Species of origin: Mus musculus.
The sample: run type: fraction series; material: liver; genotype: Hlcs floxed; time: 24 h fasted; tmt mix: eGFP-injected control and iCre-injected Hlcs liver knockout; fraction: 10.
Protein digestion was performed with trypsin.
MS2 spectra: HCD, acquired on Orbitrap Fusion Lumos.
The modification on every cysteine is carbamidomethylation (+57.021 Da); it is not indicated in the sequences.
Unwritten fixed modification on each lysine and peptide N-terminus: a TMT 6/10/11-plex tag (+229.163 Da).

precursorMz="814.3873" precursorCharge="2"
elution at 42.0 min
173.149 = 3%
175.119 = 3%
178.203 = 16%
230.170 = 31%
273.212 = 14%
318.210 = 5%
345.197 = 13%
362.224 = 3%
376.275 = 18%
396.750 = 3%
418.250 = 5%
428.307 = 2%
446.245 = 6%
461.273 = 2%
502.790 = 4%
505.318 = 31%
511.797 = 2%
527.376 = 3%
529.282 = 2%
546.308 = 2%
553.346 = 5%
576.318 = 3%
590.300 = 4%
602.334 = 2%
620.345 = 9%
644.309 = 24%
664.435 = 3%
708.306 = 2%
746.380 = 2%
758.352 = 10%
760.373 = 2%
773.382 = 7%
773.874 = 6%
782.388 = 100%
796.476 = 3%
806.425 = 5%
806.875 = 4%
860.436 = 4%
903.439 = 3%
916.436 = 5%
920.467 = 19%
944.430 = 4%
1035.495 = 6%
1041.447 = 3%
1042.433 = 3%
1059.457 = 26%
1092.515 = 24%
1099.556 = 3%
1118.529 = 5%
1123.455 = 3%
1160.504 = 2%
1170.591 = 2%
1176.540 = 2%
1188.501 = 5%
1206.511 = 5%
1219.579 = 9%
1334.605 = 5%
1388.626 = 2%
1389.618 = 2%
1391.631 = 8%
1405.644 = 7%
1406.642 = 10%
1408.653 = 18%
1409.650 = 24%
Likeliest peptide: DTM(ox)DNWDEK
Assignment confidence: 0.99
Modified residues: oxidation on M3; Calculated mass: 1626.7601 Da; Share of listed intensity explained: 60%; Bonds covered: 8 of 8; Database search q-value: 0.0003; Order not shown by the fragments: none
Fragment annotation:
y1	376.275
y2	505.318
y3	620.345
y4	806.425
y5	920.467
y6	1035.495
b1	345.197
b2	446.245
b4	708.306
b7	1123.455
y3-H2O	602.334
y5-NH3	903.439
y7-CH4SO	1118.529
y8-CH4SO	1219.579
b3-CH4SO	529.282
b4-CH4SO	644.309
b5-CH4SO	758.352
b6-CH4SO	944.430
b7-CH4SO	1059.457
b8-CH4SO	1188.501
a2	418.250
p-CH4SO^2	782.388
tag ion	230.170